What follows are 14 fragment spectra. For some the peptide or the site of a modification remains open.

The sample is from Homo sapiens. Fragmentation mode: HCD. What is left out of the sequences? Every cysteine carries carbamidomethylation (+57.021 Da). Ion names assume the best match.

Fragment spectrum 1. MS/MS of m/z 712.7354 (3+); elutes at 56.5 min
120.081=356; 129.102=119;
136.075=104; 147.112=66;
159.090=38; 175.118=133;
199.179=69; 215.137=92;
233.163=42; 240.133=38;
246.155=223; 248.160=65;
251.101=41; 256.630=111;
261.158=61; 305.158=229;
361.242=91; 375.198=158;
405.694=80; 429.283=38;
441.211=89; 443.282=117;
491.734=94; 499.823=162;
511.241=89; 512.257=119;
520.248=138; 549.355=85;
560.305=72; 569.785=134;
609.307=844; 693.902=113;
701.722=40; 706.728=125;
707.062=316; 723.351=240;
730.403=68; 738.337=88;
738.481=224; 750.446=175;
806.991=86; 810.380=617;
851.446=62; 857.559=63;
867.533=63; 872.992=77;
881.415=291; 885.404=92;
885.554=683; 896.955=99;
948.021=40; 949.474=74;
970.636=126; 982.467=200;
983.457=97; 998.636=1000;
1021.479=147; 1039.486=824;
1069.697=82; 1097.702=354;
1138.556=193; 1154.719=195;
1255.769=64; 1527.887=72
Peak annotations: y1 at 175.118, y2 at 246.155, y3 at 375.198, y4 at 512.257, y4++ at 256.630, y5 at 609.307, y5++ at 305.158, y6 at 723.351, y7 at 810.380, y7++ at 405.694, y8 at 881.415, y8++ at 441.211, y9 at 982.467, y9++ at 491.734, y10 at 1039.486, y10++ at 520.248, y11 at 1138.556, y11++ at 569.785, b6 at 738.481, b7 at 885.554, b7++ at 443.282, b8 at 998.636, b8++ at 499.823, b9 at 1097.702, b9++ at 549.355, b10 at 1154.719, b11 at 1255.769, b14 at 1527.887, y10-H2O at 1021.479, y10-H2O++ at 511.241, b7-H2O at 867.533, b16-NH3++ at 872.992, a2 at 215.137, a7 at 857.559, a8 at 970.636, parent-H2O+++ at 706.728, parent-NH3+++ at 707.062, int(LF-CO) at 233.163, int(LF) at 261.158, Imm-F at 120.081
Rank 1: LQ(deam)LRLLFLVGTASNPHEAR (confident, 99%)
Formula: C96H158N28O27

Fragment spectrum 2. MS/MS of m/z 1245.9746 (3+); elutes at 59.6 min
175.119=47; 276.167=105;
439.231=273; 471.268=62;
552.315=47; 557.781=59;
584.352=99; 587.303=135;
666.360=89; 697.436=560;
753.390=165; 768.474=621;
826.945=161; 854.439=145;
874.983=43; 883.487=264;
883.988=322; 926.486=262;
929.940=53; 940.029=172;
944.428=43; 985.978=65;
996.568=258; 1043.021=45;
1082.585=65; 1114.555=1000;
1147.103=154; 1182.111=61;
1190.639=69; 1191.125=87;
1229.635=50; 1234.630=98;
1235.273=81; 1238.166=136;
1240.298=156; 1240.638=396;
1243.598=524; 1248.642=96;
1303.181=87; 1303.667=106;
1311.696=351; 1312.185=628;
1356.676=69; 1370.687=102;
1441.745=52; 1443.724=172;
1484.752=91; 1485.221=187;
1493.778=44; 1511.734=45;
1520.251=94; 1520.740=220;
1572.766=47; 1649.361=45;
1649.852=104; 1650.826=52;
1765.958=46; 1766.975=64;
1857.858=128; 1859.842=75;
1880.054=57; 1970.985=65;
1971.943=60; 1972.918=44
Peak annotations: y1 at 175.119, y2 at 276.167, y3 at 439.231, y4 at 552.315, y5 at 666.360, y6 at 753.390, y7 at 854.439, y9 at 1114.555, y9++ at 557.781, y10 at 1243.598, y11 at 1356.676, y12 at 1443.724, y13 at 1572.766, y16 at 1857.858, y17++ at 985.978, y25++ at 1370.687, y28++ at 1520.251, b4 at 471.268, b5 at 584.352, b6 at 697.436, b7 at 768.474, b9 at 996.568, b16++ at 826.945, b17 at 1765.958, b17++ at 883.487, b18++ at 940.029, b21++ at 1082.585, b22++ at 1147.103, b25++ at 1311.696, b27++ at 1441.745, b31++ at 1649.361, y28-NH3++ at 1511.734, b23-NH3++ at 1182.111, b24-H2O++ at 1238.166, b25-NH3++ at 1303.181, parent-NH3+++ at 1240.298, b17++ M+1 at 883.988, parent-NH3+++ M+1 at 1240.638, y28++ M+1 at 1520.740, b31++ M+1 at 1649.852, b17 M+1 at 1766.975
Rank 1: RNSLLIAPMPTASTAQILGNNESIEPYTSNIYTR (confident, 99%)
Formula: C162H263N45O54S

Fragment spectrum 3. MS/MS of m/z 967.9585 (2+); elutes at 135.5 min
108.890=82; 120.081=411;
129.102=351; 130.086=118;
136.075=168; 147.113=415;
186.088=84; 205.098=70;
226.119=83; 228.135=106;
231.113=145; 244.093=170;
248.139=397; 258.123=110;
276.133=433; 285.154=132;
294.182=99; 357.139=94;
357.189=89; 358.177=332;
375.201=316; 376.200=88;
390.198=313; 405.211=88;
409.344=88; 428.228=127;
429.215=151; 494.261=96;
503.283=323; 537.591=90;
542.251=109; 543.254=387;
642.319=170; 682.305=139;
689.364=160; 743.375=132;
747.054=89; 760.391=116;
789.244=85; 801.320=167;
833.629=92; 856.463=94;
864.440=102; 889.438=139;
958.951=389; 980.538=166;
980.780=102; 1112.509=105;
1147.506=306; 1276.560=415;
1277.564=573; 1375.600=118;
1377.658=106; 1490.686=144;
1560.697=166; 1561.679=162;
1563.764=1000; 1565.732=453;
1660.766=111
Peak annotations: y1 at 147.113, y3 at 390.198, y4 at 503.283, y5 at 689.364, y6 at 760.391, y7 at 889.438, y9 at 1147.506, y10 at 1276.560, y13 at 1560.697, b2 at 276.133, b3 at 375.201, y1-H2O at 129.102, y1-NH3 at 130.086, y6-NH3 at 743.375, b2-H2O at 258.123, b3-H2O at 357.189, b3-NH3 at 358.177, b4-H2O at 428.228, b4-NH3 at 429.215, b5-NH3 at 543.254, b6-NH3 at 642.319, a2 at 248.139, parent-H2O++ at 958.951, int(AN) at 186.088, int(IN) at 228.135, int(NE) at 244.093, int(VAN) at 285.154, Imm-F at 120.081, y10 M+1 at 1277.564
Rank 1: QFVANVEEEEAWINEK (confident, 99%)
Formula: C86H127N21O30

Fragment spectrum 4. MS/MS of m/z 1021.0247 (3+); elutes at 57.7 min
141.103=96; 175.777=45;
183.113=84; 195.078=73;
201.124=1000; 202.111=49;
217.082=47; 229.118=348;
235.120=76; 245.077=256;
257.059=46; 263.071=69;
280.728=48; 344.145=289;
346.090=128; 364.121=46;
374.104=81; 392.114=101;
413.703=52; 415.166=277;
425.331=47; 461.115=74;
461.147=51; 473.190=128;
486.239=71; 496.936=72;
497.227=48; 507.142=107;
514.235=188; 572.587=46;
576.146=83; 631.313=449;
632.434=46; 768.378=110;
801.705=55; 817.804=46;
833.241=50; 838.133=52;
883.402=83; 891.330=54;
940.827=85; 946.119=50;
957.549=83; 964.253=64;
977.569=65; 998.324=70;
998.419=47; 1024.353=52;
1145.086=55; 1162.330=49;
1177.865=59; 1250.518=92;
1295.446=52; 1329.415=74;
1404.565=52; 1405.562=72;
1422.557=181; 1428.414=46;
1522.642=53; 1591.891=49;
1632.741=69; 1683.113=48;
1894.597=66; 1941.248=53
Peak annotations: y6 at 631.313, y7 at 768.378, y8 at 883.402, y9 at 998.419, y11 at 1250.518, y13 at 1422.557, b2 at 229.118, b3 at 344.145, b4 at 473.190, y13-H2O at 1404.565, a2 at 201.124, int(DE-CO) at 217.082, int(HP) at 235.120, int(DE) at 245.077, int(M(ox)D) at 263.071, int(DDD) at 346.090, int(DEM(ox)-H2O) at 374.104, int(DEM(ox)) at 392.114, int(PGME) at 415.166, int(DDDD) at 461.115, int(DEM(ox)D) at 507.142, int(PGMEV) at 514.235, y13-H2O M+1 at 1405.562
Rank 1: DLDEM(ox)DDDDDDDDVGDHDDDHPGMEVV (probable, 90%)
Formula: C118H169N31O61S2

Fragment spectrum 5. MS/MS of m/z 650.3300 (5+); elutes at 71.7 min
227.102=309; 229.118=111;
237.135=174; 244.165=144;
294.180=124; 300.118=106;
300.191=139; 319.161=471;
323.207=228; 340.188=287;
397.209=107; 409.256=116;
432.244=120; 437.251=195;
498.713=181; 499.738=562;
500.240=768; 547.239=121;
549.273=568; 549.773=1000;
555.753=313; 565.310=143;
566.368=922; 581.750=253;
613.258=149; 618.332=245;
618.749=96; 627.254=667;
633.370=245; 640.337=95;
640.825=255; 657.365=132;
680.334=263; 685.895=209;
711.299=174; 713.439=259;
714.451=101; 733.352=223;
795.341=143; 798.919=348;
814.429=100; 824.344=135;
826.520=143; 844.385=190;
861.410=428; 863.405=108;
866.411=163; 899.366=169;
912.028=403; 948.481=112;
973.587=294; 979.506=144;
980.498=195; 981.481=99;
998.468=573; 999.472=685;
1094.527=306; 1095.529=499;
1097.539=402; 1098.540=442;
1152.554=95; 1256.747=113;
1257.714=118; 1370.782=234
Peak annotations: y2 at 244.165, y5 at 566.368, y6 at 713.439, y7 at 826.520, y8 at 973.587, y11 at 1256.747, y13 at 1370.782, y13++ at 685.895, y17++ at 912.028
Rank 1: CDKTHTCPPCPAPELLGGPSVFLFPPKPK (probable, 90%)
Formula: C147H227N37O40S3

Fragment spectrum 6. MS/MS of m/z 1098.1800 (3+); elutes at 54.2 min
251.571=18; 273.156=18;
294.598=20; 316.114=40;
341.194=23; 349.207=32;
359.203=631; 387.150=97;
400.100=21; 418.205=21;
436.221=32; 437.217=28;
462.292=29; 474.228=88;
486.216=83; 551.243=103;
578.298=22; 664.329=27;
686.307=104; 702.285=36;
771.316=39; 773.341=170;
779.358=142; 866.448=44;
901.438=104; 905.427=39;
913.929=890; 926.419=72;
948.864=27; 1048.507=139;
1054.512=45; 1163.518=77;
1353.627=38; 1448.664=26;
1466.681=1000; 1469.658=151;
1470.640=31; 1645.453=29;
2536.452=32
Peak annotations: y3 at 359.203, y4 at 474.228, y6 at 686.307, y7 at 773.341, y8 at 901.438, y9 at 1048.507, y16++ at 913.929, b11 at 1163.518, b13 at 1466.681, y3-H2O at 341.194, y16-NH3++ at 905.427, int(SGK) at 273.156, int(SGKY) at 436.221
Rank 1: (carb)-VIGMDVAASEFFRSGKYDLDFKSPDDPSR (probable, 90%)
Formula: C145H218N38O48S

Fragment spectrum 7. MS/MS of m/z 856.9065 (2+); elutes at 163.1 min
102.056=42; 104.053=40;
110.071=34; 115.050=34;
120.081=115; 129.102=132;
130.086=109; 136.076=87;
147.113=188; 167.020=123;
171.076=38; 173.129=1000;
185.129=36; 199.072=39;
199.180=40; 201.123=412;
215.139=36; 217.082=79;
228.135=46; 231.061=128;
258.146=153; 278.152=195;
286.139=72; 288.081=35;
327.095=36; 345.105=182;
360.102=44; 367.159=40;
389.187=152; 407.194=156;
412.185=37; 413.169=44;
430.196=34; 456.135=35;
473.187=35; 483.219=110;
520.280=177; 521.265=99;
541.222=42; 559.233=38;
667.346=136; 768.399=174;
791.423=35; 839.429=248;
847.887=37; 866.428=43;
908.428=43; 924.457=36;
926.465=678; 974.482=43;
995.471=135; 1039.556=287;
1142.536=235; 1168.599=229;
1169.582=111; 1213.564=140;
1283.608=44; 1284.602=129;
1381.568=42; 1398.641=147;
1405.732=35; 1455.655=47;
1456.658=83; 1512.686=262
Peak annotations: y1 at 147.113, y2 at 278.152, y3 at 407.194, y4 at 520.280, y5 at 667.346, y6 at 768.399, y7 at 839.429, y8 at 926.465, y9 at 1039.556, y10 at 1168.599, y11 at 1283.608, y12 at 1398.641, y13 at 1455.655, y14 at 1512.686, b2 at 201.123, b3 at 258.146, b5 at 430.196, y1-H2O at 129.102, y1-NH3 at 130.086, y3-H2O at 389.187, b5-H2O at 412.185, b5-NH3 at 413.169, a2 at 173.129, parent-H2O++ at 847.887, int(GG) at 115.050, int(LGG) at 228.135, int(N(deam)D) at 231.061, int(GN(deam)D) at 288.081, int(GGN(deam)D) at 345.105, int(N(deam)DE) at 360.102, int(N(deam)DEL) at 473.187, Imm-E at 102.056, Imm-M at 104.053, Imm-F at 120.081, y13 M+1 at 1456.658
Rank 1: SLGGN(deam)DELSATFLEMK (confident, 99%)
Formula: C73H117N17O28S

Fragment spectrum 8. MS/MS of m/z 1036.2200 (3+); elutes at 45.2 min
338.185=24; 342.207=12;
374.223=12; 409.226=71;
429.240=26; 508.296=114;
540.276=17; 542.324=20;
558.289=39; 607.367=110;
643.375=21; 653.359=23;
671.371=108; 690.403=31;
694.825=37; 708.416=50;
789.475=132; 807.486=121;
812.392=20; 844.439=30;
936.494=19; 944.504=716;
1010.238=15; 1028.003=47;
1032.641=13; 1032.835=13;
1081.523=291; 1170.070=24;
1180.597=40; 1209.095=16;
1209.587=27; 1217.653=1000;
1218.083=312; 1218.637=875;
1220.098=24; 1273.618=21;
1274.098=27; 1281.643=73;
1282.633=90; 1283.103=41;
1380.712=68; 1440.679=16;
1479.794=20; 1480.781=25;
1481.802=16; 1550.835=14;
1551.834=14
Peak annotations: y3 at 374.223, y9 at 1081.523, y10 at 1180.597, y11 at 1281.643, y12 at 1380.712, y13 at 1479.794, y15++ at 844.439, y17++ at 944.504, y27-H2O++ at 1480.781, int(VTH) at 338.185, int(VTHA) at 409.226
Rank 1: KETAEAYLGKKVTHAVVTVPAYFNDAQR (possible, 60%)

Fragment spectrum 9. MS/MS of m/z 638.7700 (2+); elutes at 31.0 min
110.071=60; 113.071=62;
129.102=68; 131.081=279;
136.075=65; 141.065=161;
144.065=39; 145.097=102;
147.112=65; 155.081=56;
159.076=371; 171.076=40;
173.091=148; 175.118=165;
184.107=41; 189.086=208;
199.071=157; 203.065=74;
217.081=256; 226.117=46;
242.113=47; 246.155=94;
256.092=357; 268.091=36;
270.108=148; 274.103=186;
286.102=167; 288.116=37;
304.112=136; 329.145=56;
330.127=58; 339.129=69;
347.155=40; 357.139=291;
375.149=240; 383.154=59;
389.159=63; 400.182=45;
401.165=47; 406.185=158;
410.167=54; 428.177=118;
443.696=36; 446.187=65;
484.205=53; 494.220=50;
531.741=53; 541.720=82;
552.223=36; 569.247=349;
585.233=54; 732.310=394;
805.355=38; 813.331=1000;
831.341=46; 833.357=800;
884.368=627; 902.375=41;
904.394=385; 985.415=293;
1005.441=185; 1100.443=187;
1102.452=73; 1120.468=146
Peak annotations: y1 at 175.118, y2 at 246.155, y3 at 406.185, y4 at 569.247, y5 at 732.310, y3-NH3 at 389.159, y4-NH3 at 552.223, Imm-Y at 136.075
Rank 1: (carb)-DDTAVYYCAR (probable, 90%)
Formula: C53H77N15O20S

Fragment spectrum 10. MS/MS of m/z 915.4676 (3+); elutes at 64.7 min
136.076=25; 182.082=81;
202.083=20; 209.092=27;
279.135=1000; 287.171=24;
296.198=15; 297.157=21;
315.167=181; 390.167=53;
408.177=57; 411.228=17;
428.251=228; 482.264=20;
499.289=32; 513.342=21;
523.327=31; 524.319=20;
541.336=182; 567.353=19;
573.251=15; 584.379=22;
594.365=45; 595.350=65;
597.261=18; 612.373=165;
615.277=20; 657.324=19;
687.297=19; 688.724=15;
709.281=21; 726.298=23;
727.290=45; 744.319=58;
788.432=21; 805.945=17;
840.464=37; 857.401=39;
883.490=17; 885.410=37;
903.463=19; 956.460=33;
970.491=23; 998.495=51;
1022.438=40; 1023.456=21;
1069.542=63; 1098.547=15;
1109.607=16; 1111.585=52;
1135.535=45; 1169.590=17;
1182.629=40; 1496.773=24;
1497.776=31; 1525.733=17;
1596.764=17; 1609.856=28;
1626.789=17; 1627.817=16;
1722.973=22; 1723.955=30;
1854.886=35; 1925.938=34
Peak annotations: y1 at 182.082, y2 at 279.135, y3 at 408.177, y9 at 1022.438, y10 at 1135.535, b2 at 202.083, b3 at 315.167, b4 at 428.251, b5 at 541.336, b6 at 612.373, b8 at 840.464, b11 at 1109.607, b15 at 1496.773, b16 at 1609.856, y3-H2O at 390.167, b3-H2O at 297.157, b4-NH3 at 411.228, b5-H2O at 523.327, b6-H2O at 594.365, b6-NH3 at 595.350, a3 at 287.171, a5 at 513.342, a6 at 584.379, Imm-Y at 136.076, b15 M+1 at 1497.776
Rank 1: NSLLIAPMPTASTAQILGNNESIEPY (confident, 99%)
Formula: C120H194N30O41S

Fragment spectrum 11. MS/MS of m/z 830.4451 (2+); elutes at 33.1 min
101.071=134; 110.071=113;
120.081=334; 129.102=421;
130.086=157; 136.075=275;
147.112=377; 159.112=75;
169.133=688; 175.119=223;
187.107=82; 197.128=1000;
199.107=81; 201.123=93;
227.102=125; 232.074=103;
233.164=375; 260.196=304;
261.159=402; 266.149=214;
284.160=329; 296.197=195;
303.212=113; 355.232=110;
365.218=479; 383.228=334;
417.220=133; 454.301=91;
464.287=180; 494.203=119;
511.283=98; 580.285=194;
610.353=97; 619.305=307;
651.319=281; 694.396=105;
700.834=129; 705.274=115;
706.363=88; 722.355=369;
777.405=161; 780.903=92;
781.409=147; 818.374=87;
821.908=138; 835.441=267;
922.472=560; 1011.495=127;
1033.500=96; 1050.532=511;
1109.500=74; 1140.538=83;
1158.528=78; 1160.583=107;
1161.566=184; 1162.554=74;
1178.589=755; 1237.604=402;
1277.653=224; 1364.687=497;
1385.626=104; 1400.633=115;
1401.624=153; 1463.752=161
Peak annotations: y1 at 175.119, y3 at 417.220, y4 at 580.285, y5 at 651.319, y6 at 722.355, y7 at 835.441, y8 at 922.472, y9 at 1050.532, y10 at 1178.589, y11 at 1277.653, y12 at 1364.687, y13 at 1463.752, y14++ at 780.903, b2 at 197.128, b3 at 296.197, b4 at 383.228, b6 at 610.353, y9-NH3 at 1033.500, y10-H2O at 1160.583, y10-NH3 at 1161.566, b4-H2O at 365.218, b5-H2O at 464.287, a2 at 169.133, a4 at 355.232, int(VS-CO) at 159.112, int(VS) at 187.107, int(SL) at 201.123, int(PVS-H2O) at 266.149, int(PVS) at 284.160, int(PVSVQ) at 511.283, Imm-Q at 101.071, Imm-Y at 136.075, y14++ M+1 at 781.409
Rank 1: VPVSVQQSLAAYNQR (confident, 99%)
Formula: C72H118N22O23

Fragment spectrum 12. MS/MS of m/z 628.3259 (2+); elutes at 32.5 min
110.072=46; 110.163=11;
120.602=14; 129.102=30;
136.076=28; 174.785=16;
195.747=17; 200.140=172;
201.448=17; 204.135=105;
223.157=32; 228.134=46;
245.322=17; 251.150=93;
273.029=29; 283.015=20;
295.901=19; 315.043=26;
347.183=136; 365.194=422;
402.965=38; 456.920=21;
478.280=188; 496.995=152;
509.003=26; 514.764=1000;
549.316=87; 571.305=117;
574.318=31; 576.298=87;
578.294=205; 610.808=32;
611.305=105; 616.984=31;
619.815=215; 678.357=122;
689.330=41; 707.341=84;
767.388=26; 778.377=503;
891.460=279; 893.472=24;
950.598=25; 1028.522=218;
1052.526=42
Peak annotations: y2 at 204.135, y5 at 578.294, y6 at 707.341, y7 at 778.377, y8 at 891.460, y9 at 1028.522, y9++ at 514.764, y10++ at 571.305, b2 at 228.134, b3 at 365.194, b4 at 478.280, b5 at 549.316, b6 at 678.357, b9 at 1052.526, y1-H2O at 129.102, y6-H2O at 689.330, b3-H2O at 347.183, a2 at 200.140, parent-NH3++ at 619.815, int(IH-CO) at 223.157, int(IH) at 251.150, Imm-H at 110.072, Imm-Y at 136.076
Rank 1: NIHIAEPNYGK (confident, 99%)
Formula: C56H86N16O17

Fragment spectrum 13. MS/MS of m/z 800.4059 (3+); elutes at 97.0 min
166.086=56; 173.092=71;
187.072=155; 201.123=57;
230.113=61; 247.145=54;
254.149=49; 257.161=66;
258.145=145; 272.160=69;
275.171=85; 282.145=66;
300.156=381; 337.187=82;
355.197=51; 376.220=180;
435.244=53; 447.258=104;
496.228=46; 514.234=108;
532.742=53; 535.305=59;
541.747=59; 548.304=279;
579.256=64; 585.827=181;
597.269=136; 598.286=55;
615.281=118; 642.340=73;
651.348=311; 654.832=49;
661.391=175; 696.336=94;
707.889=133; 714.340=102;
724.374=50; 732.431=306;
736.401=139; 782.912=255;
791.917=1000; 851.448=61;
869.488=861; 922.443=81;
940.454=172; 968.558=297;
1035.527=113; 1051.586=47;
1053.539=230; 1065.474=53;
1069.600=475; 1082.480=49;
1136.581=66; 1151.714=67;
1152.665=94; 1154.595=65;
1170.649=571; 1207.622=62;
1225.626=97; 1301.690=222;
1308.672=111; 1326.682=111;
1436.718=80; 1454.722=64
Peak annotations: y2 at 275.171, y3 at 376.220, y4 at 447.258, y5 at 548.304, y6 at 661.391, y7 at 732.431, y8 at 869.488, y8++ at 435.244, y9 at 968.558, y10 at 1069.600, y10++ at 535.305, y11 at 1170.649, y11++ at 585.827, y12 at 1301.690, y12++ at 651.348, y13++ at 707.889, y14++ at 736.401, b11++ at 615.281, y2-H2O at 257.161, y2-NH3 at 258.145, y10-H2O at 1051.586, y12-H2O++ at 642.340, y15-H2O++ at 791.917, int(TA) at 173.092, int(EG) at 187.072, int(TV) at 201.123, int(TQ) at 230.113, int(EGL-H2O) at 282.145, int(EGL) at 300.156
Rank 1: H(ox)DNFGIVEGLMTTVHAITATQK (probable, 85%); alternatively HDNFGIVEGLM(ox)TTVHAITATQK (unlikely, 15%)
Positional isomers that this scan does not fully resolve.
Formula: C104H167N29O34S

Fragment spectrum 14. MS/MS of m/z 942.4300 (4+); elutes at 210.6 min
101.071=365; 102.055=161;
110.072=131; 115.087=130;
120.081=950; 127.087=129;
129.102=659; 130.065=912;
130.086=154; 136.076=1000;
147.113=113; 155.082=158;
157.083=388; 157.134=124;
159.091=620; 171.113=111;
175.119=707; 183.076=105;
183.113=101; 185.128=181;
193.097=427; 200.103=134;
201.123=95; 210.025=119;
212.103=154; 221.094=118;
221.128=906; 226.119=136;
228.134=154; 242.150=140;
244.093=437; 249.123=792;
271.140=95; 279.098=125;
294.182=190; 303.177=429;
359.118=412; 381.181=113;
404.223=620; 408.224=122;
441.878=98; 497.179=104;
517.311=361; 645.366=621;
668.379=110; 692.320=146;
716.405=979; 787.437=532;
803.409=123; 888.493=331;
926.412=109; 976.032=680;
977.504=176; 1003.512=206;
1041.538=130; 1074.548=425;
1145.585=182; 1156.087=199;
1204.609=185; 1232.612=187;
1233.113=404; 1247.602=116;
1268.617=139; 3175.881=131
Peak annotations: y1 at 175.119, y2 at 303.177, y3 at 404.223, y4 at 517.311, y5 at 645.366, y6 at 716.405, y7 at 787.437, y8 at 888.493, y9 at 1003.512, y10 at 1074.548, y11 at 1145.585, b2 at 221.094, a2 at 193.097, int(AAQ) at 271.140, int(DQD) at 359.118, Imm-Q at 101.071, Imm-E at 102.055, Imm-Y at 136.076, Imm-W at 159.091
Rank 1: GYDQDAYDGKDYIALN(deam)EDLSSWTAADTAAQITQR (possible, 45%); alternatively GYDQ(deam)DAYDGKDYIALNEDLSSWTAADTAAQITQR (unlikely, 30%); alternatively GYDQDAYDGKDYIALNEDLSSWTAADTAAQITQR via the M+1 peak (unlikely, 15%)